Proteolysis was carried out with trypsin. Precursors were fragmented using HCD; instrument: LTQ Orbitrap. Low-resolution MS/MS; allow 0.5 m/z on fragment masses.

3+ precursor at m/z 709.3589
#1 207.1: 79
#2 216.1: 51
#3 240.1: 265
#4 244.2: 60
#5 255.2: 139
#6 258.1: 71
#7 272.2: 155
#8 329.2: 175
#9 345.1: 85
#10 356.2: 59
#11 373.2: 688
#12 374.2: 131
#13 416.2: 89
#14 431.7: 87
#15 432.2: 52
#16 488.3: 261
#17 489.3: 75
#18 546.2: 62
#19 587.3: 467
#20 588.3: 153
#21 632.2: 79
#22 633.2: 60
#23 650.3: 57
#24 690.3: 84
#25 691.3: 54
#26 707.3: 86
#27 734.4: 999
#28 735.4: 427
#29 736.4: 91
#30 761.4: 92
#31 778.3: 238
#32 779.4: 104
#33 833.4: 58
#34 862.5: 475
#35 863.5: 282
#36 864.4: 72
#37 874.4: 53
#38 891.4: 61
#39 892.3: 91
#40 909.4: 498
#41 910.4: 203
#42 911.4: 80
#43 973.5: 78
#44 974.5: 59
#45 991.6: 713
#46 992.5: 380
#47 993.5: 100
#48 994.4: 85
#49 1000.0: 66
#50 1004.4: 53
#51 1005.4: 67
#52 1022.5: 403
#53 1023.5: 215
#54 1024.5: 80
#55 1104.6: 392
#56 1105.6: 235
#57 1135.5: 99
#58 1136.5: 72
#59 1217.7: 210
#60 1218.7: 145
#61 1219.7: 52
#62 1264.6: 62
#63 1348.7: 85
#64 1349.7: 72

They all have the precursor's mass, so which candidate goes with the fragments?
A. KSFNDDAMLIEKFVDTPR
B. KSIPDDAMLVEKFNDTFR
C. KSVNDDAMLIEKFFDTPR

A fits best.

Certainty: confident
Annotated peaks: 216.1 b2; 255.2 y2-NH3; 272.2 y2; 356.2 y3-NH3; 373.2 y3; 374.2 y3 M+1; 431.7 y7++; 488.3 y4; 489.3 y4 M+1; 587.3 y5; 588.3 y5 M+1; 690.3 b6-NH3; 707.3 b6; 734.4 y6; 735.4 y6 M+1; 761.4 b13-H2O++ or b7-NH3; 778.3 b7; 779.4 b7 M+1; 862.5 y7; 863.5 y7 M+1; 891.4 b8-H2O; 892.3 b8-NH3; 909.4 b8; 910.4 b8 M+1; 973.5 y8-H2O; 991.6 y8; 992.5 y8 M+1; 1004.4 b9-H2O; 1005.4 b9-NH3; 1022.5 b9; 1023.5 b9 M+1; 1104.6 y9; 1105.6 y9 M+1; 1135.5 b10; 1136.5 b10 M+1; 1217.7 y10; 1218.7 y10 M+1; 1264.6 b11; 1348.7 y11; 1349.7 y11 M+1